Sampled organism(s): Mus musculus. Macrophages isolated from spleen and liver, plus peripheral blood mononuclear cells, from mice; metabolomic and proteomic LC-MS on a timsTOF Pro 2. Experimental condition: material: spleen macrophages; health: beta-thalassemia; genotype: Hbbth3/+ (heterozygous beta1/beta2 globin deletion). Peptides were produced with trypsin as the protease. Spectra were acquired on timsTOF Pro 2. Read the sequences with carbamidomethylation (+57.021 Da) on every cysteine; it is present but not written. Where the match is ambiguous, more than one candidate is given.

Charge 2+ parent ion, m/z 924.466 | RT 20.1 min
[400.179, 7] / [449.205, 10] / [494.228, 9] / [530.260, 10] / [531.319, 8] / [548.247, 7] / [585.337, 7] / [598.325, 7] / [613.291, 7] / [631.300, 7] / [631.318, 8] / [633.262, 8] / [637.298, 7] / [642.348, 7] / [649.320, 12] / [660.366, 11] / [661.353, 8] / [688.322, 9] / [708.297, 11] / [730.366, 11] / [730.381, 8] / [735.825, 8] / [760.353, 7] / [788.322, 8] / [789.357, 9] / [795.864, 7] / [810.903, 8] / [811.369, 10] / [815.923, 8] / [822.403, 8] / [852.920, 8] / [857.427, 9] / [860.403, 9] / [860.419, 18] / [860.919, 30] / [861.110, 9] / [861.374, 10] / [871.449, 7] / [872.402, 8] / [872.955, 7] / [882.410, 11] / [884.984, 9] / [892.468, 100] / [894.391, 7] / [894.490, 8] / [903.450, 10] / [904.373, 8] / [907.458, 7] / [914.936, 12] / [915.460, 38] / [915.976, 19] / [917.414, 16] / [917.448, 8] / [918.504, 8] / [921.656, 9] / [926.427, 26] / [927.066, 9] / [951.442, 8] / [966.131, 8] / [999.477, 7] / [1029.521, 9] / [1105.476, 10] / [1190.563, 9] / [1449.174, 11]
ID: LNRQDSM[+15.9949]LVDELRDK, 0.90
Chemical formula: C75H130N24O28S
Theoretical neutral mass: 1846.9207 Da
Organism: Mus musculus
Measured neutral mass: 1846.917 Da
Order not fixed by the main ion series: L1-N2, R3-M7, L8-D10, L12-K15
Fragment matches:
| m/z | ion |
|---|---|
| 892.468 | parent-64^2 |
| 915.460 | parent-18^2 |
| 660.366 | y5 |
| 861.374 | b7 |
| 857.427 | y7-17 |
| 810.903 | y13^2 |
| 531.319 | y4 |
| 642.348 | y5-18 |